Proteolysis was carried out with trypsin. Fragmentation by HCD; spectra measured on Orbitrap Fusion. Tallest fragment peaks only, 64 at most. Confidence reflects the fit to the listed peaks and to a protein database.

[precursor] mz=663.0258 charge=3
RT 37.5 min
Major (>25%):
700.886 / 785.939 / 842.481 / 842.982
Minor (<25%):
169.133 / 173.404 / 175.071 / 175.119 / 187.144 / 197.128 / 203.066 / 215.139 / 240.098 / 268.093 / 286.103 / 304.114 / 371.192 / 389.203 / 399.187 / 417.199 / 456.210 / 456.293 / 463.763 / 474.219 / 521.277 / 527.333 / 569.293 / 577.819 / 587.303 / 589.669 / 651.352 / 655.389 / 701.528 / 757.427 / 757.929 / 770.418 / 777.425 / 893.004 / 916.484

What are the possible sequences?
DSTIGLVFLDRDQAPLAR [99%]

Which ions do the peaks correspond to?
y1 +R 175.119; y4 +PLA 456.293; y5 +A 527.333; y6 +Q 655.389; y7 +D 770.418; y8^2 +R 463.763; y9^2 +D 521.277; y10^2 +L 577.819; y11^2 +F 651.352; y12^2 +V 700.886; y13^2 +L 757.427; y14^2 +G 785.939; y15^2 +I 842.481; y16^2 +T 893.004; b2 +DS 203.066; b3 +T 304.114; b4 +I 417.199; b5 +G 474.219; b6 +L 587.303; y14-17^2 777.425; b3-18 286.103; b4-18 399.187; b5-18 456.210; b6-18 569.293; a2 175.071; a4 389.203; internal-TI-28 187.144; internal-TI-18 197.128; internal-TI 215.139; y13^2 isotope 757.929; y15^2 isotope 842.982

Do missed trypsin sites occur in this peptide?
1 skipped, after R11.

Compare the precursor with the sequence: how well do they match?
The deviation from the calculated m/z of 663.0251 is +1.1 ppm.

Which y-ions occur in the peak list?
y1, y4, y5, y6, y7, y8, y9, y10, y11, y12, y13, y14, y15 and y16.